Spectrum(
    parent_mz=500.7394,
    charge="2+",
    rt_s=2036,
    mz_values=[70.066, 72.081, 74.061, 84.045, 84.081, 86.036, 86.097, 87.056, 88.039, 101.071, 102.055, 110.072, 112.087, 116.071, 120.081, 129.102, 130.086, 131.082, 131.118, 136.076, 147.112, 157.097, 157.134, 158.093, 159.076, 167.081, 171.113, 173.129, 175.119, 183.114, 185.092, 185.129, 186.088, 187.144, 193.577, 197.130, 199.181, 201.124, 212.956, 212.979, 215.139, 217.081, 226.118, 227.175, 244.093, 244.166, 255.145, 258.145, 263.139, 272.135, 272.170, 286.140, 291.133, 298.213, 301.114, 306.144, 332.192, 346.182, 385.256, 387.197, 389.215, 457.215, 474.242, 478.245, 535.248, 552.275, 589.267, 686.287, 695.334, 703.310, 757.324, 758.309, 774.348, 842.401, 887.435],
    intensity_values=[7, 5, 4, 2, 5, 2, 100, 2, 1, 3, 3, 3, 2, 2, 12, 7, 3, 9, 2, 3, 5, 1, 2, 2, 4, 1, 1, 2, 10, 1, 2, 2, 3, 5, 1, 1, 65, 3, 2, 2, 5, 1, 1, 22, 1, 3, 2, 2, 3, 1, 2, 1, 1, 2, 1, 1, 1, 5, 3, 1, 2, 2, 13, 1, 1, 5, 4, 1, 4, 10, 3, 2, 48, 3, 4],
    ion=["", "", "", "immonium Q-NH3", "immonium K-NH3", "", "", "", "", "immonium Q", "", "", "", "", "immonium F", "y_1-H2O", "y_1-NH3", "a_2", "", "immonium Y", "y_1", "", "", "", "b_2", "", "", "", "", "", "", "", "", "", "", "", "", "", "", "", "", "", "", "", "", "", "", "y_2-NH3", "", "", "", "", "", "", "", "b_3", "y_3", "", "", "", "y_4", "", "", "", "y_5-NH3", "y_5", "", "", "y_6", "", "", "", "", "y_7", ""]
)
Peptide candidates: {"SAFE[Methyl]YGGQK": 0.40, "other": 0.60}
Observed mass: 999.464 Da

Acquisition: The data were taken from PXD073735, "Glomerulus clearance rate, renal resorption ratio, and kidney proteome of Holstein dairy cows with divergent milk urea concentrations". The material is from Bos taurus. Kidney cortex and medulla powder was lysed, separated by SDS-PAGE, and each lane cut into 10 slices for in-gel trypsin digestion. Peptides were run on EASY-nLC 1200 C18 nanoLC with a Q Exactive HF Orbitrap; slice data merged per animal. Conditions of this sample: strain: German Holstein; material: kidney cortex and medulla; medium: total mixed ration, 15% crude protein. Enzyme used for proteolysis: trypsin. The spectra were recorded on Q Exactive HF.